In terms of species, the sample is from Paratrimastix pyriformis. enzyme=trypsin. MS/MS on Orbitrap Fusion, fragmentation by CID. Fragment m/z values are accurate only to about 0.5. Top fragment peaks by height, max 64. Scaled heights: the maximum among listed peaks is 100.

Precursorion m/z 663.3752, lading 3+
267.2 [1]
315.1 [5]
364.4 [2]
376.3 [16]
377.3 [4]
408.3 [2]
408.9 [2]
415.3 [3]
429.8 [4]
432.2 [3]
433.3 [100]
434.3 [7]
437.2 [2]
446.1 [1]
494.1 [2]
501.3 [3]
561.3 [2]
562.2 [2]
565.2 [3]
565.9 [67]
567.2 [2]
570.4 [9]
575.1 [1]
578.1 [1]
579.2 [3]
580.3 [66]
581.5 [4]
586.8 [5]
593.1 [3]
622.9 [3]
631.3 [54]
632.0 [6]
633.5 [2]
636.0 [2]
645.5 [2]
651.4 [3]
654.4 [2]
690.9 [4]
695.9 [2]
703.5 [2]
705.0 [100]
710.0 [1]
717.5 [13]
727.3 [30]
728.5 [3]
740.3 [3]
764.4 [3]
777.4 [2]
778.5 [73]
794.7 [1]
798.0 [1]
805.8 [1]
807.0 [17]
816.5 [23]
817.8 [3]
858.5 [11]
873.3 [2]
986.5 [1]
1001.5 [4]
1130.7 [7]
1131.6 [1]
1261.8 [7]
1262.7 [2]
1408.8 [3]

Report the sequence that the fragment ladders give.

With a charge of 3+, the precursor at m/z 663.3752 amounts to 1987.104 Da as a neutral molecule.

Reading the y ions from the C-terminus, with water plus a proton (19.018) as the start:
y1 376.3: +357.3 = K(+229.16)
y2 433.3: +57.0 = G
y3 580.3: +147.0 = F
y4 727.3: +147.0 = F
y5 858.5: +131.2 = M
How far from the last y ion to MH+? 1129.6 = an unassigned stretch

b ladder from the N-terminus, baseline proton = 1.007:
b(n) 570.4: +569.4 = an unassigned stretch
b(n) 717.5: +147.1 = F
b(n) 816.5: +99.0 = V
b(n) 1001.5: +185.0 = a gap that may be A + N, or G + Q (this step gives no order)
b(n) 1130.7: +129.2 = E
b(n) 1261.8: +131.1 = M
b(n) 1408.8: +147.0 = F
The last b ion falls 561.3 short of MH+ minus water, which corresponds to an unassigned stretch

Reading, N- to C-terminus: <gap 569.4>FV<gap 185.0>EMFFGK(+229.16) (unresolved stretches are given as masses).

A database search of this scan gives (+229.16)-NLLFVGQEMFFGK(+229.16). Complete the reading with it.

(+229.16)-NLL accounts for the 569.4 gap (calc. 569.374).
GQ accounts for the 185.0 gap (calc. 185.080).
Calculated mass 1987.101 Da; observed 1987.104 Da.

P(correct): 0.99
Fragment matches: 364.4 is y4^2+, 376.3 is y1, 377.3 is y1 13C, 415.3 is y2-18, 429.8 is y5^2+, 433.3 is y2, 434.3 is y2 13C, 501.3 is b7^2+, 565.9 is b8^2+, 570.4 is b3, 580.3 is y3, 581.5 is y3 13C, 586.8 is y8^2+, 631.3 is b9^2+, 695.9 is b10-18^2+, 705.0 is b10^2+, 717.5 is b4, 727.3 is y4, 728.5 is y4 13C, 778.5 is b11^2+, 807.0 is b12^2+, 816.5 is b5, 858.5 is y5, 1001.5 is b7, 1130.7 is b8, 1131.6 is b8 13C, 1261.8 is b9, 1262.7 is b9 13C, 1408.8 is b10